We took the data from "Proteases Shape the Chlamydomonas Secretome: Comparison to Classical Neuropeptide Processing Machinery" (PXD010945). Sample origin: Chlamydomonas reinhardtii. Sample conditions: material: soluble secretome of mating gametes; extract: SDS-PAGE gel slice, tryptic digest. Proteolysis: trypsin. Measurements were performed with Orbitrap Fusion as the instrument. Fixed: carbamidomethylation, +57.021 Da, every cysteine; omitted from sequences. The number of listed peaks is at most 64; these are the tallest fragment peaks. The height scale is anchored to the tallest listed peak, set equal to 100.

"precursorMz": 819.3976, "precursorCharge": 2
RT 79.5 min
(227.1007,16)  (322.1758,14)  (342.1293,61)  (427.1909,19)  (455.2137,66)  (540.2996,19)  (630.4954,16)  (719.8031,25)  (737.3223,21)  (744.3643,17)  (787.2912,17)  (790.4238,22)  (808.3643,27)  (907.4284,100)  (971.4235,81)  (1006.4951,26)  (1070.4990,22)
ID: LPEDLVYAGSAEM(+15.99)AR [probable]
Modified residues: oxidation on M13
Chemical formula: C70H112N18O25S
Calculated monoisotopic mass: 1636.7767 Da
Bond coverage: 5 of 14
From protein: Uncharacterized protein (CHLRE_03g191150v5, A8IRX8)
Location: 171-185
Organism: Chlamydomonas reinhardtii
Marked peaks: y9-CH4SO = 907.4284, y9 = 971.4235, b4 = 455.2137, int. PED = 342.1293, y8 = 808.3643, y10-CH4SO = 1006.4951, y10 = 1070.4990, y7 = 737.3223, y8-CH4SO = 744.3643, int. PE = 227.1007, b3-H2O = 322.1758